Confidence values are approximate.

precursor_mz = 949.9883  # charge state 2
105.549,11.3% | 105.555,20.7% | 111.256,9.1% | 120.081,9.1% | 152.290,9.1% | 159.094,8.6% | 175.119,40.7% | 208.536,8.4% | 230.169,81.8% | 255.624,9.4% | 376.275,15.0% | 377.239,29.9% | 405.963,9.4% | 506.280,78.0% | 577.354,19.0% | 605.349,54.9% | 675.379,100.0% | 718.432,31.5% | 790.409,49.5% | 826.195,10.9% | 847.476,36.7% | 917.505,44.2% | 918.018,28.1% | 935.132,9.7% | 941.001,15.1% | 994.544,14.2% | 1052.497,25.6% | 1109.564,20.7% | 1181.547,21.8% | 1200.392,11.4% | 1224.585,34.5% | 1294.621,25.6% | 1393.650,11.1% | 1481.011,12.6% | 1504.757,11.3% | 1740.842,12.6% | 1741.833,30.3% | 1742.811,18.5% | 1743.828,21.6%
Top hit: (+229.16)-FEVIEFDDGSGSVLR
Confidence in the match: 0.99
Modified residues: a TMT 6/10/11-plex tag on the N-terminus
Explained intensity: 67%
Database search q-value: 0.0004
Precursor neutral mass: 1897.962 Da
Order not fixed by the main ion series: G9-L14
Matched peaks: 675.38 (y7) | 230.17 (tag ion) | 506.28 (b2) | 605.35 (b3) | 790.41 (y8) | 175.12 (y1) | 847.48 (b5) | 1224.59 (b8) | 718.43 (b4) | 377.24 (b1) | 1052.50 (y10) | 1294.62 (y12) | 1181.55 (y11) | 1109.56 (b7) | 577.35 (a3) | 994.54 (b6) | 120.08 (imm F)

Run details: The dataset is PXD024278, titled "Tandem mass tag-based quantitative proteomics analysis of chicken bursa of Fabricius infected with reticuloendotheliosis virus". organism=Gallus gallus. Sample conditions: strain: specific-pathogen-free chicken; material: bursa of Fabricius; fraction: 5. Digestion was done with trypsin. The spectra come from Q Exactive Plus, and fragmentation was by HCD.